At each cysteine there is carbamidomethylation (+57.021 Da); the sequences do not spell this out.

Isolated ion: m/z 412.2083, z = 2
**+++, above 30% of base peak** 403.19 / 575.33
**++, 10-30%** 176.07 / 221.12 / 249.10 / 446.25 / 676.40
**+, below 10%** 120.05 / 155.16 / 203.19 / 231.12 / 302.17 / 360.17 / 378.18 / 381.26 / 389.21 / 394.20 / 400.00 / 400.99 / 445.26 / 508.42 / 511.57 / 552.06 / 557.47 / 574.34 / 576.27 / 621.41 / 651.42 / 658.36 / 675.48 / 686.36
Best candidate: FTEGSFK[+8.0142] - 0.99
Mods: a heavy SILAC label on K7; Molecular formula: C32[13C]6H54N6[15N]2O12; Theoretical neutral mass: 822.4003 Da; Cleavages seen: 6 of 6; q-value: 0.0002; Protein's organism: Staphylococcus aureus
Fragment matches: 155.16 (y1+ +K[+8.0142]), 302.17 (y2+ +F), 389.21 (y3+ +S), 446.25 (y4+ +G), 575.33 (y5+ +E), 676.40 (y6+ +T), 249.10 (b2+ +FT), 231.12 (b2-H2O+), 360.17 (b3-H2O+), 221.12 (a2+), 403.19 (p-H2O++), 576.27 (y5+ M+1)

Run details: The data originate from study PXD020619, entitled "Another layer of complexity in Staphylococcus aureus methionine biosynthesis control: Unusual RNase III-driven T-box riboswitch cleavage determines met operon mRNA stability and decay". The origin of the sample is Staphylococcus aureus subsp. aureus str. Newman. For digestion, trypsin was used. Precursor fragmentation: CID. Fragment m/z values are accurate only to about 0.5.